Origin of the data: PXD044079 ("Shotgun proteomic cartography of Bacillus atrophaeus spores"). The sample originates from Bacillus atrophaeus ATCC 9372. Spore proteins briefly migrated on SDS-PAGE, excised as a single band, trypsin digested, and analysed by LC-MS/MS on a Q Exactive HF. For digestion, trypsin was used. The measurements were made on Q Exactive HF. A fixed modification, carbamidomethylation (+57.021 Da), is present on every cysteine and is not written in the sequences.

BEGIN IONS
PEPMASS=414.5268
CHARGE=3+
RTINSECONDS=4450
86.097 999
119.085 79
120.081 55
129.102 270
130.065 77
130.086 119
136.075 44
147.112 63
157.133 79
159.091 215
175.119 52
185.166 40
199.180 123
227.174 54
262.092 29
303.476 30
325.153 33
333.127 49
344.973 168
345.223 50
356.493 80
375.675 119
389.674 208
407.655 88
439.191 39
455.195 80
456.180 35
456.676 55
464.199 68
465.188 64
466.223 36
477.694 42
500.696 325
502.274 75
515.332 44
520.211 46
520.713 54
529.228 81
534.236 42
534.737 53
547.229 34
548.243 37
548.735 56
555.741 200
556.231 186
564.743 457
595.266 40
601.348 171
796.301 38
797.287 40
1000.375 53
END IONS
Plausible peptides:
#1 IAQAVQEMWK + a calcium ion in place of two protons (+37.947 Da) (site open) [very low, 35%]
Matched peaks: {"imm(L/I)": 86.097, "y9²⁺": 564.743, "y1-H2O": 129.102, "imm(W)": 159.091, "y9-H2O²⁺": 555.741, "y9-NH3²⁺": 556.231, "y1-NH3": 130.086, "y8²⁺": 529.228, "a2": 157.133, "y7²⁺": 465.188, "y1": 147.112, "y7-NH3²⁺": 456.676, "y8-NH3²⁺": 520.713, "y8-H2O²⁺": 520.211}